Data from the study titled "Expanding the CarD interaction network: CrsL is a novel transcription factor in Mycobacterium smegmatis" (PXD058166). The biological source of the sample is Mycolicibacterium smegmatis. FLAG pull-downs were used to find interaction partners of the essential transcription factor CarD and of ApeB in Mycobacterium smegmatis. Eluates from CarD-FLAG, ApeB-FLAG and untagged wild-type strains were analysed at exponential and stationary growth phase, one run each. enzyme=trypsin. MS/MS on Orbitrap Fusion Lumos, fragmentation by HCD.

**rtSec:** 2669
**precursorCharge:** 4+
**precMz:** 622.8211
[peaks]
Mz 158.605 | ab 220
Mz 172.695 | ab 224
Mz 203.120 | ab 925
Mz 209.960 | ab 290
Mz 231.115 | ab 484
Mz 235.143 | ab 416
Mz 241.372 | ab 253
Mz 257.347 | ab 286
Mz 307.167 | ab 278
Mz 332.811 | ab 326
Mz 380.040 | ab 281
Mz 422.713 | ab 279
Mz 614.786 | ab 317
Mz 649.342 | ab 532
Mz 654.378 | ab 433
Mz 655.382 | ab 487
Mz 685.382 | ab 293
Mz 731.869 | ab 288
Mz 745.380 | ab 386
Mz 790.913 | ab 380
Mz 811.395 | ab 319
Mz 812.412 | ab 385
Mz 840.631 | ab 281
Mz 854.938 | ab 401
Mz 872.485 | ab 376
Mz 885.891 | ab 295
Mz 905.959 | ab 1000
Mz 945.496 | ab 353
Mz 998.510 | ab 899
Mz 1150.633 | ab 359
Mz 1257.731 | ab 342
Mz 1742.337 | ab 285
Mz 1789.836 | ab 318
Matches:
1. VMVYSVTEGEDKPLKYPVMFR, good
PTMs: none
From protein: Hydrogenase accessory protein HypB (MSMEI_2214, I7G7P8)
Neutral mass: 2487.255 Da
Order not fixed by the main ion series: V1-M2, V3-Y4, S5-T7, E8-K12, P13-K15, P17-R21
Peak labels:
649.342,y_5+
812.412,y_6+ +Y
1150.633,y_9+ +PLK
854.938,y_14++
998.510,y_17++ +SVT
231.115,b_2+ +VM
203.120,a_2+